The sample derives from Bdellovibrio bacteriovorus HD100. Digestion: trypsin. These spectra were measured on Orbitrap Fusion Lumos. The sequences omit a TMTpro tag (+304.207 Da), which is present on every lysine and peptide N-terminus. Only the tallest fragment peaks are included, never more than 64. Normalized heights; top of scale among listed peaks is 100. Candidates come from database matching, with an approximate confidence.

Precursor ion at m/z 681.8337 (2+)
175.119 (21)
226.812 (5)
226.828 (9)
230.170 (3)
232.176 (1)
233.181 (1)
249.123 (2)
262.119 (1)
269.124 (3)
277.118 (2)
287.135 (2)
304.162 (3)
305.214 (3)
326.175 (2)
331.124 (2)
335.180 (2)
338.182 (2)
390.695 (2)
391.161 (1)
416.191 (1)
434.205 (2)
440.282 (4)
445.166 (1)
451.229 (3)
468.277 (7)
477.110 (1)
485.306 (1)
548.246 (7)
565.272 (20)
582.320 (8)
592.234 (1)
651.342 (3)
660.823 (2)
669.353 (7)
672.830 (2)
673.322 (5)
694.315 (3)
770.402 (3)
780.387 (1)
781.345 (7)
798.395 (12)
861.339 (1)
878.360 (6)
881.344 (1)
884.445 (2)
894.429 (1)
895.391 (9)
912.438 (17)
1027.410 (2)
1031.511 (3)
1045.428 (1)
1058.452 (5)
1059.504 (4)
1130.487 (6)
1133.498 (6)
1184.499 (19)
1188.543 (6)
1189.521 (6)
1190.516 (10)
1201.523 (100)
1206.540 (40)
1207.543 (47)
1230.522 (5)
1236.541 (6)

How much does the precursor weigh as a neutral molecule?
1361.653 Da; that is (m/z − 1.00728) times 2.

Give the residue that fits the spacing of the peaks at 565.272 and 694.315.
Gap: 129.043 | Match: glutamate (E) | Residue mass: 129.043

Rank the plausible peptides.
1. YNSENFER, probability 99%

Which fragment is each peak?
175.12 y(1); 565.27 y(4); 912.44 b(5); 798.40 b(4); 895.39 y(7); 582.32 b(2); 669.35 b(3); 468.28 b(1); 548.25 y(4)-NH3; 781.35 y(6); 878.36 y(7)-NH3; 1188.54 b(7); 673.32 p-NH3^2; 1059.50 b(6); 440.28 a(1); 451.23 y(3); 304.16 y(2); 694.32 y(5); 305.21 intact tag; 1031.51 a(6); 770.40 a(4); 651.34 b(3)-H2O; 287.14 y(2)-NH3; 672.83 p-H2O^2; 884.45 a(5); 434.21 y(3)-NH3; 331.12 int NSE; 391.16 int ENF; 780.39 b(4)-H2O; 894.43 b(5)-H2O; 445.17 int NSEN

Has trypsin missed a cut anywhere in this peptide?
There are none.

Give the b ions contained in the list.
b1, b2, b3, b4, b5, b6 and b7.